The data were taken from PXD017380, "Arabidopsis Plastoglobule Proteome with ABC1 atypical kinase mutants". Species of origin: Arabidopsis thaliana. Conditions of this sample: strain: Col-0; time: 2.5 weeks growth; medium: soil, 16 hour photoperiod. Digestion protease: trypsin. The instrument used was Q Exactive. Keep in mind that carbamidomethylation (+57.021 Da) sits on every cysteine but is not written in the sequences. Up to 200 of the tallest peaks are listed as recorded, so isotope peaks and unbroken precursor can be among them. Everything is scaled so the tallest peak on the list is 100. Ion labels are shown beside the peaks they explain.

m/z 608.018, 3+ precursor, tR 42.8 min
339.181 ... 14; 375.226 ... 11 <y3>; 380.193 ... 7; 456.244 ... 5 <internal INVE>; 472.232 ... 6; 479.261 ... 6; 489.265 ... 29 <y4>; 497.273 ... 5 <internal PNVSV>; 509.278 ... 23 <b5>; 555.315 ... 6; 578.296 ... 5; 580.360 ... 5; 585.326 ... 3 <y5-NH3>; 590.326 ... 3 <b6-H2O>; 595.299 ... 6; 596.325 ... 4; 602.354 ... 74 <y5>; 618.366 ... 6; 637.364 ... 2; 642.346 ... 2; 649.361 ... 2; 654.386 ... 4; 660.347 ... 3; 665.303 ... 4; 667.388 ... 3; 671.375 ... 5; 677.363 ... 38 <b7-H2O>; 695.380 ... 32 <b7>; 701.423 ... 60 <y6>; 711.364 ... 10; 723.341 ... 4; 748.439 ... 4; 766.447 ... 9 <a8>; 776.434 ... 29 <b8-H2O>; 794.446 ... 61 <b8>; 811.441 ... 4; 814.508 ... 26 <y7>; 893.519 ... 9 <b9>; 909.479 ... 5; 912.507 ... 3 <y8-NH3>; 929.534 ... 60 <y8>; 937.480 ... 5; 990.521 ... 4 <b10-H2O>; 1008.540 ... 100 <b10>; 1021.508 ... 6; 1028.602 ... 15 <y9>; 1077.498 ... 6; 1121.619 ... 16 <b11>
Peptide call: VPTPNVSVVDLVINVEK
Conf.: 0.98
Mods: none
Formula: C82H140N20O26
Bonds covered: 9 of 16
Order taken from the database: V1-N5, V6-S7, V15-K17